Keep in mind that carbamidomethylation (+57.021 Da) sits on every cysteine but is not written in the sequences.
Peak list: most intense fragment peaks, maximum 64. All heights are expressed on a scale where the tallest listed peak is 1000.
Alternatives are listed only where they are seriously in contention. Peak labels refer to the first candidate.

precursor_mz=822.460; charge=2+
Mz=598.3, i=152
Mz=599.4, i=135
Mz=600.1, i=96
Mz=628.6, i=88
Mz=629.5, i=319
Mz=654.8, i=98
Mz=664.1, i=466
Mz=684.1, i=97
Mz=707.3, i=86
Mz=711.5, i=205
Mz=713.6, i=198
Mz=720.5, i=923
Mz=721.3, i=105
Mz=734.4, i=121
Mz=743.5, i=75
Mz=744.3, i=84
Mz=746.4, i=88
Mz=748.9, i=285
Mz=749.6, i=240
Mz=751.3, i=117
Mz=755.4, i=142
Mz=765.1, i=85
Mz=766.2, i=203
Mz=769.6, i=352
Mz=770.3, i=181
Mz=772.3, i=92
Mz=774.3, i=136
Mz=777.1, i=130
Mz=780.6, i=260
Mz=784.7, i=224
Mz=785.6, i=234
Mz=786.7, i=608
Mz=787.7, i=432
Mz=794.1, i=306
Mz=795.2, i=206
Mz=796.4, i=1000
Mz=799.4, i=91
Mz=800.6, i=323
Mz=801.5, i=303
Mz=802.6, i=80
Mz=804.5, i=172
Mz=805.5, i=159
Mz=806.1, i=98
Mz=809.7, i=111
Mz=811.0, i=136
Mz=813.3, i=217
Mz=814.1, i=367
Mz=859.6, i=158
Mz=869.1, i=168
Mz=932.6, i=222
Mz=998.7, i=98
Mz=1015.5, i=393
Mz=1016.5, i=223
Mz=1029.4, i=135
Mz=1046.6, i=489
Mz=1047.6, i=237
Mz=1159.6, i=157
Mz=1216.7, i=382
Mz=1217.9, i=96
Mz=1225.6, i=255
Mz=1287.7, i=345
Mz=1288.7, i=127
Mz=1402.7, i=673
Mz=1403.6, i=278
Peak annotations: 629.5 (y6); 785.6 (y7 +R); 932.6 (y8 +F); 1046.6 (y9 +N); 1159.6 (y10 +L); 1216.7 (y11 +G); 1287.7 (y12 +A); 1402.7 (y13 +D); 766.2 (y14 2+ +K); 598.3 (b6); 859.6 (b8 +NF); 1015.5 (b9 +R); 1225.6 (b11 +PI); 664.1 (b12 2+ +T); 720.5 (b13 2+ +L); 998.7 (b9-NH3); 1016.5 (b9 iso1); 1047.6 (y9 iso1); 1217.9 (y11 iso1); 1288.7 (y12 iso1); 1403.6 (y13 iso1)
Shortlist:
1. LKDAGLNFRPITLGE: firm
PTMs: none
Calculated monoisotopic mass: 1642.9043 Da
Backbone bonds with an ion: 12 of 14
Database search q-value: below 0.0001
Observed mass: 1642.905 Da
Order not fixed by the main ion series: P10-I11, G14-E15

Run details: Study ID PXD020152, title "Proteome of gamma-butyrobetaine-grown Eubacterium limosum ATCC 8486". The material is from Eubacterium limosum. Cells lysed (RIPA, urea/thiourea), TCA precipitated, reduced, alkylated, trypsin digested; online 2D LC (high-pH C18 in 8 fractions, then low-pH C18) on Orbitrap Fusion, data-dependent MS/MS. Recorded for this sample: strain: ATCC 8486; genome: CP019962.1; material: cells; treatment: gamma-butyrobetaine as growth substrate; dose: 50 mM; medium: defined anaerobic low salt medium. Digestion enzyme: trypsin. The experiment used Orbitrap Fusion as its mass spectrometer. Fragment tolerance: 0.5 m/z.